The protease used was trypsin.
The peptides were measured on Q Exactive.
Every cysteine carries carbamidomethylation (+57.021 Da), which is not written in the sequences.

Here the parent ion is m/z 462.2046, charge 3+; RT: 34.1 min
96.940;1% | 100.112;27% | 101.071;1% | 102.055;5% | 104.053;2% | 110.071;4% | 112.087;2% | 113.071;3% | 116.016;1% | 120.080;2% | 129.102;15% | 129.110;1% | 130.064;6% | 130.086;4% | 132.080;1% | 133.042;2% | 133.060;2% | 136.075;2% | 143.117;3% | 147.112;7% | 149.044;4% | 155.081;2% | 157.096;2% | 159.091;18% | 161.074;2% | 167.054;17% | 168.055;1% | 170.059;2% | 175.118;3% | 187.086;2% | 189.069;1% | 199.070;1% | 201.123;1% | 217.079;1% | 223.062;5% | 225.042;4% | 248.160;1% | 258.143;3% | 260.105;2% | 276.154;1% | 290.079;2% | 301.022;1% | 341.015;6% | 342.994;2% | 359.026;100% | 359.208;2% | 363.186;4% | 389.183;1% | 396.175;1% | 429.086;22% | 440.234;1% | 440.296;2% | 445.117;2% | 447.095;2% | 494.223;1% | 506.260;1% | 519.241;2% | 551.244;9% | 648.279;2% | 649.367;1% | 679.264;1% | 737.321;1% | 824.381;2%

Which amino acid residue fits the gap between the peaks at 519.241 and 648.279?
The separation is 129.038, consistent with glutamate (E) at residue mass 129.043.

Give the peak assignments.
ion	m/z
imm(E)	102.055
imm(M)	104.053
y1-H2O	129.102
y2-NH3²⁺	130.064
y1-NH3	130.086
imm(C(cam))	133.042
y1	147.112
imm(W)	159.091
y2-H2O	258.143
y2	276.154
b3	359.208
y3	363.186
y4	494.223
b4	519.241
y5	551.244
b5	648.279
y6	737.321

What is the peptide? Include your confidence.
KMVCEWGMSEK - 99%

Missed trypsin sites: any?
Missed cleavages: 1; C-terminal to K1.